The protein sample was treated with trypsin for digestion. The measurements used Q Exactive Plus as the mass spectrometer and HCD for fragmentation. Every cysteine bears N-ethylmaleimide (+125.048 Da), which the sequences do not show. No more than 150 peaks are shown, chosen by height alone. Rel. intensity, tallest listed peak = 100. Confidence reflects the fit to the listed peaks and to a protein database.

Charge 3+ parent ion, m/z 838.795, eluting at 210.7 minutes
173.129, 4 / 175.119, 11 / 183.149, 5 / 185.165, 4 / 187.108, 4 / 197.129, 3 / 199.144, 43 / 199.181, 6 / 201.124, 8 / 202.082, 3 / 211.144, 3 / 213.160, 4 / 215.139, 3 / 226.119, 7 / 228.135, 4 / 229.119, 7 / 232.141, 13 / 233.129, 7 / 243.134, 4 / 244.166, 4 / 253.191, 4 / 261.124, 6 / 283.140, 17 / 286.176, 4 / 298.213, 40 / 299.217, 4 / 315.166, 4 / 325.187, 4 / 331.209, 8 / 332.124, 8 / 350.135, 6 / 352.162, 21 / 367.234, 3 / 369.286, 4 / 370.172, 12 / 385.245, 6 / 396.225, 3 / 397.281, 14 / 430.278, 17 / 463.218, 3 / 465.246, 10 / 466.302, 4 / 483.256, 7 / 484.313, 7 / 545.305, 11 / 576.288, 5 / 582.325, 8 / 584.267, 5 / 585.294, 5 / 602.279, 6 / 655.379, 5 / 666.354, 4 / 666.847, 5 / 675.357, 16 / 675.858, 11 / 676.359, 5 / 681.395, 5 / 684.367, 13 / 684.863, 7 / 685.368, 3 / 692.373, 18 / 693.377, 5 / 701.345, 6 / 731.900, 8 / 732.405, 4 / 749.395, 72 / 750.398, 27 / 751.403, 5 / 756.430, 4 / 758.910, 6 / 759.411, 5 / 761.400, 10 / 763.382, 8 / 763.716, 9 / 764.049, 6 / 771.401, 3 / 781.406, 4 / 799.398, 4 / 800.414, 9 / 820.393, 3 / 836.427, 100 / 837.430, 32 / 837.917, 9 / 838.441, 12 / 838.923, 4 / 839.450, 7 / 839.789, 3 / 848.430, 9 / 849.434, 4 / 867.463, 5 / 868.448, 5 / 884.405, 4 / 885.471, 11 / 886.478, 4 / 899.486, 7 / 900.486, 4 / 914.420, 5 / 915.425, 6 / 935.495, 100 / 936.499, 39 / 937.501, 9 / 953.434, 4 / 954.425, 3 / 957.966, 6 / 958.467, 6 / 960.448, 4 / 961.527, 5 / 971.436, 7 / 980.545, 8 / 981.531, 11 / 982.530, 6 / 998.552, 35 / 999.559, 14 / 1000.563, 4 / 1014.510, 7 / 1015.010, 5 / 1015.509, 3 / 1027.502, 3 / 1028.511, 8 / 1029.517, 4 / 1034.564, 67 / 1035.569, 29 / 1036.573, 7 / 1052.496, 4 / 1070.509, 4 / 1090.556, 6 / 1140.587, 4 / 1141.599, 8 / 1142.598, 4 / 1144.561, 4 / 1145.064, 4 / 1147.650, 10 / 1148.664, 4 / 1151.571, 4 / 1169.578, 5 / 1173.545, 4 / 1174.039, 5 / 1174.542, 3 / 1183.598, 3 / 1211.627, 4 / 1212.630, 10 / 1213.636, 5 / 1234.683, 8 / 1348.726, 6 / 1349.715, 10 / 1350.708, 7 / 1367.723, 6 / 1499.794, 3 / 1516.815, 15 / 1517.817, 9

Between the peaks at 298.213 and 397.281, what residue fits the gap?
With a residue mass of 99.068, valine (V) matches the gap of 99.068.

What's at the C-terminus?
It is arginine (R).

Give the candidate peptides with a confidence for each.
VVVVSGNTELPANSLVVSGFDVVGR
Assignment confidence: very likely, 90%

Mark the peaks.
y9 935.495
y8 836.427
y7 749.395
y10 1034.564
b2 199.144
b3 298.213
y9 isotope 936.499
b10 998.552
y8 isotope 837.430
y10 isotope 1035.569
y7 isotope 750.398
y6 692.373
PAN internal 283.140
y4 430.278
y15 1516.815
b4 397.281
b10 isotope 999.559
y2 232.141
PANS internal 370.172
b9 885.471
y1 175.119
y5 545.305
b10-NH3 981.531
y11 1147.650
b14-H2O 1349.715
y9 2nd isotope 937.501
y15 isotope 1517.817
SL internal 201.124
b10-H2O 980.545
PANSLV internal 582.325
y3 331.209
y12 1234.683
PANSL internal 483.256
b5 484.313
b14-H2O isotope 1350.708
y10 2nd isotope 1036.573
y15++ 758.910
VVVS internal 385.245
b10-NH3 isotope 982.530
y13 1348.726
b14 1367.723
b9-H2O 867.463
b9-NH3 868.448
b7 655.379
LP-CO internal 183.149
y6 isotope 693.377
y15++ isotope 759.411
y7 2nd isotope 751.403
y13-NH3++ 666.354
a4 369.286
VVS internal 286.176
LV internal 213.160
LV-CO internal 185.165
NSL internal 315.166
SL-CO internal 173.129
b10 2nd isotope 1000.563
EL internal 243.134
b3 isotope 299.217
b9 isotope 886.478
VS internal 187.108
b5-H2O 466.302
b8 756.430
NS internal 202.082
LP internal 211.144
LPAN internal 396.225
y15-NH3 1499.794
EL-CO internal 215.139

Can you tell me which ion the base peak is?
The signal at m/z 935.495 corresponds to y9, namely the last 9 residues (VSGFDVVGR), charge 1+.